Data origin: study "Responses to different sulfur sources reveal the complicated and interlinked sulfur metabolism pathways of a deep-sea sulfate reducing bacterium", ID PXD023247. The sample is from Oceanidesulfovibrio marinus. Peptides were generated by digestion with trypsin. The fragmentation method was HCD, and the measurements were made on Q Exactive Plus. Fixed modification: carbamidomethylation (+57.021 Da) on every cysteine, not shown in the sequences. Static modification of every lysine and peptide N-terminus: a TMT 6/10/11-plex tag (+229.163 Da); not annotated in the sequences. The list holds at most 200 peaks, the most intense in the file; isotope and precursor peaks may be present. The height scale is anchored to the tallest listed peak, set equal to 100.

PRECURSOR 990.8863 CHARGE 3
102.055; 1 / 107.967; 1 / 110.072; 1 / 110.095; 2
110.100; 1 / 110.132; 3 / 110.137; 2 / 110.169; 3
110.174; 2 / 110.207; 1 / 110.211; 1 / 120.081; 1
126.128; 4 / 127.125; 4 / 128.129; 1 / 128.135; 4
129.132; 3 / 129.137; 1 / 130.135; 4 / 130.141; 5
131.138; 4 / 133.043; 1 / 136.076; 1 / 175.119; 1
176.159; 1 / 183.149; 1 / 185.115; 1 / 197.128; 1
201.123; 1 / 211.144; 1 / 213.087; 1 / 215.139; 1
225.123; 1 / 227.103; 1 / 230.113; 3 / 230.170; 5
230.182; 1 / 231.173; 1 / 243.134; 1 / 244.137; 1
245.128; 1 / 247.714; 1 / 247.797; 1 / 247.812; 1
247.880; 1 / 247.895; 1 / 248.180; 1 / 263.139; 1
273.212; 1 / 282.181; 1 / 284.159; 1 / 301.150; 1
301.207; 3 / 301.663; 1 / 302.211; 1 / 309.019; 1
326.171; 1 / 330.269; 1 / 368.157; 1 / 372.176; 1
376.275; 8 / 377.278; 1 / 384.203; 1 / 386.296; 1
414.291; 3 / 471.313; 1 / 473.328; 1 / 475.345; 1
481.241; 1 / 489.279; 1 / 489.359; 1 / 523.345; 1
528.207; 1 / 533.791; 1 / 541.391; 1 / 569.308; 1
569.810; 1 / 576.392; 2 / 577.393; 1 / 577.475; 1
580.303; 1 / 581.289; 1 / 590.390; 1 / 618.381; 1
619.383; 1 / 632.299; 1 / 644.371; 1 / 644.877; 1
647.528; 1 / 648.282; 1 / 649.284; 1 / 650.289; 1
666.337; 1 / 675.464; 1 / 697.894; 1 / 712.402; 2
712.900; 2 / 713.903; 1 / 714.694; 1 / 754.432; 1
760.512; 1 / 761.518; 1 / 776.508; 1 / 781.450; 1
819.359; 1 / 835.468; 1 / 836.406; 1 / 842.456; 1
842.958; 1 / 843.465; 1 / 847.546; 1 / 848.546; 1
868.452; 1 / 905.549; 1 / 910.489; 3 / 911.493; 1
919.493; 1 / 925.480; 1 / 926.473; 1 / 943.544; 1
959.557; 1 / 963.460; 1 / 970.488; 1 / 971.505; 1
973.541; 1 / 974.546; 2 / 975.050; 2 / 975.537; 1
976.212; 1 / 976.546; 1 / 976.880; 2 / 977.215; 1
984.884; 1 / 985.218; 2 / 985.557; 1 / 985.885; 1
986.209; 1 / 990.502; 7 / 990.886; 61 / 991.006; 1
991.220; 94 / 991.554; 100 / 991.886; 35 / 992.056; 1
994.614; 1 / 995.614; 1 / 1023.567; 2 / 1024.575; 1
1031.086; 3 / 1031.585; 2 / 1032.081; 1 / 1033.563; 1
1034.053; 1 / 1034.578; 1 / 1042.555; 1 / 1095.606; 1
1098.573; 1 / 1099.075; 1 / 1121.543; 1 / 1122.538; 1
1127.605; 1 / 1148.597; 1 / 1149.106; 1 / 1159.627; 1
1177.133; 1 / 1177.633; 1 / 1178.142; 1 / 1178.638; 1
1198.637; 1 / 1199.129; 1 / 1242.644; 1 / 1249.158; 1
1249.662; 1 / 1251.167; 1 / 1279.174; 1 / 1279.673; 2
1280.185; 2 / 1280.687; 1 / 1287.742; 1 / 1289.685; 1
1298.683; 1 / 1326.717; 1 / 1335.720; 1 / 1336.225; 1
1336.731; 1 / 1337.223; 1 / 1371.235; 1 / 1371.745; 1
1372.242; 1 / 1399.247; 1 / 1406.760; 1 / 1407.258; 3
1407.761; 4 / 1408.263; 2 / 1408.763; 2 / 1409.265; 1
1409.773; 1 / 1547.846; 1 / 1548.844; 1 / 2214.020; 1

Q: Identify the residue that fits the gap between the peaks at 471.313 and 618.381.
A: That is a gap of 147.068, so it matches phenylalanine (F) (residue mass 147.068).

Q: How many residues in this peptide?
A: 22 residues in total.

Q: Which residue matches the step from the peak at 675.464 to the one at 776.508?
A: The gap amounts to 101.044; the matching residue is threonine (T) at residue mass 101.048.

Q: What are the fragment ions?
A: 376.275 = y1 | 475.345 = y2 | 576.392 = y3 | 675.464 = y4 | 776.508 = y5 | 905.549 = y6 | 1287.742 = y10 | 644.371 = y10²⁺ | 1547.846 = y12 | 974.546 = y15²⁺ | 1031.086 = y16²⁺ | 1095.606 = y17²⁺ | 1177.133 = y18²⁺ | 1279.174 = y20²⁺ | 1335.720 = y21²⁺ | 301.207 = b1 | 414.291 = b2 | 471.313 = b3 | 618.381 = b4 | 781.450 = b5 | 910.489 = b6 | 1023.567 = b7 | 712.402 = b10²⁺ | 842.456 = b12²⁺ | 919.493 = b14²⁺ | 1033.563 = b16²⁺ | 1148.597 = b18²⁺ | 1326.717 = y21-H2O²⁺ | 1406.760 = b10-NH3 | 1289.685 = b21-NH3²⁺ | 273.212 = a1 | 386.296 = a2 | 590.390 = a4 | 984.884 = parent-H2O³⁺ | 990.886 = parent³⁺ | 183.149 = internal IP-CO | 201.123 = internal TV | 211.144 = internal IP | 215.139 = internal EI-CO | 225.123 = internal EI-H2O | 243.134 = internal EI | 245.128 = internal PF | 102.055 = Imm-E | 120.081 = Imm-F | 136.076 = Imm-Y | 230.170 = cleaved tag | 126.128 = reporter | 127.125 = reporter | 128.129 = reporter | 128.135 = reporter | 129.132 = reporter | 129.137 = reporter | 130.135 = reporter | 130.141 = reporter | 131.138 = reporter | 231.173 = cleaved tag+i | 244.137 = internal EI+i | 302.211 = b1+i | 377.278 = y1+i | 577.393 = y3+i | 619.383 = b4+i | 644.877 = y10²⁺+i | 712.900 = b10²⁺+i | 842.958 = b12²⁺+i | 843.465 = b12²⁺+2i | 911.493 = b6+i | 975.050 = y15²⁺+i | 985.218 = parent-H2O³⁺+i | 985.557 = parent-H2O³⁺+2i | 985.885 = parent-H2O³⁺+3i | 991.220 = parent³⁺+i | 991.554 = parent³⁺+2i | 991.886 = parent³⁺+3i | 1024.575 = b7+i | 1031.585 = y16²⁺+i | 1032.081 = y16²⁺+2i | 1149.106 = b18²⁺+i | 1177.633 = y18²⁺+i | 1178.142 = y18²⁺+2i | 1178.638 = y18²⁺+3i | 1279.673 = y20²⁺+i | 1280.185 = y20²⁺+2i | 1280.687 = y20²⁺+3i | 1336.225 = y21²⁺+i | 1336.731 = y21²⁺+2i | 1337.223 = y21²⁺+3i | 1548.844 = y12+i

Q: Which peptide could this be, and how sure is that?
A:
1) ALGFYEIPFRPYPGVEETVTVK - 99%

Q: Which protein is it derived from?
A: Large ribosomal subunit protein bL9 (rplI, A0ABX6NK14), residues 126 to 147.

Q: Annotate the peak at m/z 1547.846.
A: mz=1547.846; ion=y12; description=the last 12 residues (PYPGVEETVTVK), charge 1+

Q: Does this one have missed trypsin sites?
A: Missed cleavages: none.

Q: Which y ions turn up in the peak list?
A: y1, y2, y3, y4, y5, y6, y10, y12, y15, y16, y17, y18, y20 and y21.